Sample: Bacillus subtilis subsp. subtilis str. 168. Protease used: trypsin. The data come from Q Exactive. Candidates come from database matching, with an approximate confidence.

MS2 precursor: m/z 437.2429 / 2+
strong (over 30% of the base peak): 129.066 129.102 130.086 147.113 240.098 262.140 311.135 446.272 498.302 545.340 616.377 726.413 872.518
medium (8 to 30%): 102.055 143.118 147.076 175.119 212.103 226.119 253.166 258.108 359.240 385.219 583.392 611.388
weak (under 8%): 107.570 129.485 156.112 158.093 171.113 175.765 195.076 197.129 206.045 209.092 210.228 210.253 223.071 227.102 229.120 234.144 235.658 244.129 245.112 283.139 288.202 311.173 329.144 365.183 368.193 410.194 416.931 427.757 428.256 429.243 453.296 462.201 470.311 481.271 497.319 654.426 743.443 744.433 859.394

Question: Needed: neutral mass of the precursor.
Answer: Neutral mass: 872.471 Da; formula: (m/z − 1.00728) × 2.

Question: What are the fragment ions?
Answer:
  102.055 a1
  143.118 int AV-CO
  158.093 y1-NH3
  171.113 int AV
  175.119 y1
  240.098 b2-H2O
  258.108 b2
  288.202 y2
  311.135 b3-H2O
  329.144 b3
  359.240 y3
  429.243 y4-NH3
  446.272 y4
  545.340 y5
  616.377 y6
  744.433 y7

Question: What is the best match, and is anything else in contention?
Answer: EQAVSALR (prob. 99%)

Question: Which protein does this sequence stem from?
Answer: ATP synthase subunit b (atpF, P37814), residues 124 to 131.

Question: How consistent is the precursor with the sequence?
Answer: Theory gives m/z 437.2431; the error is then -0.4 ppm.

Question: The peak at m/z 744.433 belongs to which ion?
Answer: The peak at m/z 744.433 comes from y7, that is, the last 7 residues (QAVSALR), charge 1+.

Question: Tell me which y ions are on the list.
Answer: y1, y2, y3, y4, y5, y6 and y7.